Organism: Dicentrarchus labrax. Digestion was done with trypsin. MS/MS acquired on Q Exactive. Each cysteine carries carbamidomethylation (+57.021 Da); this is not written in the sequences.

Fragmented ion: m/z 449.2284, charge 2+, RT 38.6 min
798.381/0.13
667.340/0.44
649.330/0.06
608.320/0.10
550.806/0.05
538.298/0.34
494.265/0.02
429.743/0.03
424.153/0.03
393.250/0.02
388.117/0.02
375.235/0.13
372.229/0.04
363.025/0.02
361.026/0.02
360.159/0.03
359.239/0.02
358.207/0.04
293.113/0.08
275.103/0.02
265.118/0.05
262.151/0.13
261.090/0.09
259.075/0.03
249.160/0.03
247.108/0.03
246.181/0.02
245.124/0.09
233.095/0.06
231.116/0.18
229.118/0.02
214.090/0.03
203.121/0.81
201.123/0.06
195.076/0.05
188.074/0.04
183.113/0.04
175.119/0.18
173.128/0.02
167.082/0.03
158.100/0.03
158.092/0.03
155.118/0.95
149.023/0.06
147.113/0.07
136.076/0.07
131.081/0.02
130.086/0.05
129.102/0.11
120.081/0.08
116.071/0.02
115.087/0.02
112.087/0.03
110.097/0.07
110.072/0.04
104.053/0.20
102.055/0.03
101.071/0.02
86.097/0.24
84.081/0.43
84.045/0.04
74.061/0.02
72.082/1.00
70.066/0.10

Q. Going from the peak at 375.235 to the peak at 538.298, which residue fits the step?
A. The separation is 163.063, consistent with tyrosine (Y) at residue mass 163.063.

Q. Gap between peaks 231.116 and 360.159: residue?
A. The difference is 129.043, which corresponds to glutamate (E), residue mass 129.043.

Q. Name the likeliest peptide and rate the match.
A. VMEYISR [99%]

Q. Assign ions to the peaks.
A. imm. V at 72.082 | imm. E-H2O at 84.045 | imm. L/I at 86.097 | imm. E at 102.055 | imm. M at 104.053 | imm. R-NH3 at 112.087 | imm. Y at 136.076 | y1-NH3 at 158.092 | internal IS-CO at 173.128 | y1 at 175.119 | internal IS-H2O at 183.113 | internal IS at 201.123 | a2 at 203.121 | b2 at 231.116 | internal ME-CO at 233.095 | y2-NH3 at 245.124 | internal ME at 261.090 | y2 at 262.151 | internal EY-CO at 265.118 | internal EY-H2O at 275.103 | internal EY at 293.113 | y3-NH3 at 358.207 | b3 at 360.159 | y3 at 375.235 | internal MEY at 424.153 | y4 at 538.298 | y5-H2O at 649.330 | y5 at 667.340 | y6 at 798.381